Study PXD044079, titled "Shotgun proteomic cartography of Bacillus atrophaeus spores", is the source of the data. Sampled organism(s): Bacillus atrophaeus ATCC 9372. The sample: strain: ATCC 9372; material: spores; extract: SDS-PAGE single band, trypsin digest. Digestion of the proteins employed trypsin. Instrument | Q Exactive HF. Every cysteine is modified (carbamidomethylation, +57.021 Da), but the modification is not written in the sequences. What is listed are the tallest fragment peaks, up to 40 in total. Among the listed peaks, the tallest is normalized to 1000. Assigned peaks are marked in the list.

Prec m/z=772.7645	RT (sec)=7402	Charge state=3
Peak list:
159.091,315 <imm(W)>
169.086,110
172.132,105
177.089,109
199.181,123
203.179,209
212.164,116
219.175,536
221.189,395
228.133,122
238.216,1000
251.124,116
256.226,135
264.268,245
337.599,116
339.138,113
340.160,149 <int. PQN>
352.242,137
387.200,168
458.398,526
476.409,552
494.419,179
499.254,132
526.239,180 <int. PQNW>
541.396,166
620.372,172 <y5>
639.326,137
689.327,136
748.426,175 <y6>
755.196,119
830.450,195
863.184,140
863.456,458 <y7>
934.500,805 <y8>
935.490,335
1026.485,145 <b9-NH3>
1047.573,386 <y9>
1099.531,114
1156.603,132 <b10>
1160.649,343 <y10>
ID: LGLSFPQNWLLIADQFNIVK (confidence 90%)
Formula: C111H170N26O28 | Monoisotopic mass: 2315.2678 Da | Precursor mass error: +1.7 ppm | Bonds covered: 6 of 19 | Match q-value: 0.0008 | Organism: Bacillus atrophaeus | Measured neutral mass: 2315.272 Da